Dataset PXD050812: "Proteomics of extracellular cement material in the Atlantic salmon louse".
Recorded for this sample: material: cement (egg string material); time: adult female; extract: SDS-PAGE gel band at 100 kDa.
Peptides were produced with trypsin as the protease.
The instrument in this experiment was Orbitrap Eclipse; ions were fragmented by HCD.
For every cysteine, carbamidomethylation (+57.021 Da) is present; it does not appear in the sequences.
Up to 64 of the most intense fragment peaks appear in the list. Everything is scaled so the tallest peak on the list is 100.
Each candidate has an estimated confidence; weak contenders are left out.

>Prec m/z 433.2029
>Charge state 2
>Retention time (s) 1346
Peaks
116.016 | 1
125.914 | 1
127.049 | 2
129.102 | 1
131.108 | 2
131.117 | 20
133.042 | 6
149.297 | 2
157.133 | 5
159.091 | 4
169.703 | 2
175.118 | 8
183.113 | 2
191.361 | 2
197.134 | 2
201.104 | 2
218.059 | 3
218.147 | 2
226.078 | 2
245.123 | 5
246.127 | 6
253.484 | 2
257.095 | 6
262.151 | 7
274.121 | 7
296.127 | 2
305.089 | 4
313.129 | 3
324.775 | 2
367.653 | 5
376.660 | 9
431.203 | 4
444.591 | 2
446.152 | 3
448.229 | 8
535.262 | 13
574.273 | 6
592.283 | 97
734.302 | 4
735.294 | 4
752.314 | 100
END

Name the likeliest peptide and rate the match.
* ICGSWSR, 99%

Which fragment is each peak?
133.042,Imm-C(cam)
159.091,Imm-W
175.118,y1
218.059,CG internal
245.123,y2-NH3
246.127,a2
262.151,y2
274.121,b2
305.089,CGS internal
313.129,b3-H2O
367.653,y6-H2O++
376.660,y6++
431.203,y3-NH3
448.229,y3
535.262,y4
574.273,y5-H2O
592.283,y5
734.302,y6-H2O
735.294,y6-NH3
752.314,y6

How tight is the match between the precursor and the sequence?
Theoretical m/z 433.2029; mass error 0.0 ppm.

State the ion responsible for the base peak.
m/z 752.314 represents y6, namely the last 6 residues (CGSWSR), charge 1+.

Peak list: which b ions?
b2.

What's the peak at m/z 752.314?
The annotation at m/z 752.314 is y6, which stands for the last 6 residues (CGSWSR), charge 1+.